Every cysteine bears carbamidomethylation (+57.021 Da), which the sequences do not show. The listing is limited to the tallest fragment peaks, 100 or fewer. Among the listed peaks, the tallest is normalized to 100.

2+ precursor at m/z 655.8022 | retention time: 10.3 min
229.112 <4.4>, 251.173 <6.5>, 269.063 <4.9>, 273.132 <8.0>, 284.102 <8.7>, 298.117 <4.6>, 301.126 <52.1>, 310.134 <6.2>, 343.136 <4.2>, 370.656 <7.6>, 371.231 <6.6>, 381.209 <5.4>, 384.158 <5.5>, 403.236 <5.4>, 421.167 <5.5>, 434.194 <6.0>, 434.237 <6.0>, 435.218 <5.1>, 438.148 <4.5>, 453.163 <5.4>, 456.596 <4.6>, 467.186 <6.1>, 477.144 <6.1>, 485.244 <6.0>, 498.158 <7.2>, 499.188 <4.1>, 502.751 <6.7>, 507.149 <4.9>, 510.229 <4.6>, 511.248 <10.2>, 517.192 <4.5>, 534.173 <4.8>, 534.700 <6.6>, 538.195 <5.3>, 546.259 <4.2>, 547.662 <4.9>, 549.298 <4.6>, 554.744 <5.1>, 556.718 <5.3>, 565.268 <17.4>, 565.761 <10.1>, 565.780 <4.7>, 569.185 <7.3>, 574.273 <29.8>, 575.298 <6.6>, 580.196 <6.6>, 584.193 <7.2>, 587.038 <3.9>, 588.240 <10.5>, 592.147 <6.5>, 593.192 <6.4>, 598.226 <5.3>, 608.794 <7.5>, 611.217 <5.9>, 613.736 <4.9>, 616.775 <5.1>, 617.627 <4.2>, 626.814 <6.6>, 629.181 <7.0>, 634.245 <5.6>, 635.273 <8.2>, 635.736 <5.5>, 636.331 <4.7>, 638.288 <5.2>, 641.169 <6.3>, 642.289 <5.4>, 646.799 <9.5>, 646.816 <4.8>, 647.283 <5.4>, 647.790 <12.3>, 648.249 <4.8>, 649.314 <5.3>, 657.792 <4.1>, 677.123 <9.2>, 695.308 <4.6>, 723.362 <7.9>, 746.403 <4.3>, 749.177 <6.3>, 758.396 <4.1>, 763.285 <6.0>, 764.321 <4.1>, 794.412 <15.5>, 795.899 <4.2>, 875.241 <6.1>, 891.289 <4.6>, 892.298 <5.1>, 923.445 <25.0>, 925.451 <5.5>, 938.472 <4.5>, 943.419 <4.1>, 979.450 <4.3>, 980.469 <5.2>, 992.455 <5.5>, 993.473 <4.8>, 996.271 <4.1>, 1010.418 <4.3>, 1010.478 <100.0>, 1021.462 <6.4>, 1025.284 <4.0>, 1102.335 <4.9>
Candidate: YHSEASSINFR
Conf.: almost certain
Other contenders: none
Modifications: none | Precursor mass error: -11.6 ppm | Intensity explained: 41% | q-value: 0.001 | Observed mass: 1309.590 Da | Cleavage: one end was not made by the enzyme
What each peak is:
273.13,a2
301.13,b2
499.19,b4-H2O
517.19,b4
549.30,y4
565.27,y10-H2O²⁺
565.76,y10-NH3²⁺
574.27,y10²⁺
588.24,b5
636.33,y5
646.80,precursor-H2O²⁺
647.28,precursor-NH3²⁺
723.36,y6
794.41,y7
923.45,y8
992.46,y9-H2O
993.47,y9-NH3
1010.48,y9

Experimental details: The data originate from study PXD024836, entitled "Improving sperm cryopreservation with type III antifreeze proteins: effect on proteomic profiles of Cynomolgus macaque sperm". The sample: organism: Macaca fascicularis; material: sperm. Digest: trypsin. MS instrument: timsTOF Pro.